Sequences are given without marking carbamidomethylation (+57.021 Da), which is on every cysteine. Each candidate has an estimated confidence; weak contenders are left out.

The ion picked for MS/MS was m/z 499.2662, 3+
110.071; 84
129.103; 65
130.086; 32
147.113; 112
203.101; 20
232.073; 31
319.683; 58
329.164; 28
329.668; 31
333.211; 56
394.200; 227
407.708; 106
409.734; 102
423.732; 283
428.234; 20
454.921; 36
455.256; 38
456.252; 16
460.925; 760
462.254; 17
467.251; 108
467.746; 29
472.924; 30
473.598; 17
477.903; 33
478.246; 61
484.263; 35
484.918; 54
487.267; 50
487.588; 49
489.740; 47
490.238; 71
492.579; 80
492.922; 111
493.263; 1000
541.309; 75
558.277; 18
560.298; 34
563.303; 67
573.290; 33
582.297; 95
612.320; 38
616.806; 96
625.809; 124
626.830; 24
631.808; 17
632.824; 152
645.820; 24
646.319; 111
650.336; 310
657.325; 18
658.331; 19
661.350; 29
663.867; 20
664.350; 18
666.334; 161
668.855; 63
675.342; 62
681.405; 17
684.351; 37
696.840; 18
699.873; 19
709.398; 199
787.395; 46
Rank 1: DVRGLPAHSTESVK
Chance of being right: 99%
Calculated mass: 1494.7791 Da
Share of listed intensity explained: 71%
Bond coverage: 10 of 13
Labelled peaks: 147.113 is y1, 333.211 is y3, 462.254 is y4, 563.303 is y5, 650.336 is y6, 787.395 is y7, 394.200 is y7^2, 478.246 is y9^2, 460.925 is y13^3, 541.309 is b5, 319.683 is b6^2, 709.398 is b7, 423.732 is b8^2, 467.251 is b9^2, 582.297 is b11^2, 625.809 is b12^2, 675.342 is b13^2, 129.103 is y1-H2O, 130.086 is y1-NH3, 573.290 is b11-H2O^2, 616.806 is b12-H2O^2, 666.334 is b13-H2O^2, 681.405 is a7, 493.263 is precursor-H2O^3, 110.071 is immonium H

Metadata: Sample details: run type: standard. Spectra were acquired by HCD fragmentation. No biological sample was used; the peptides were synthesised.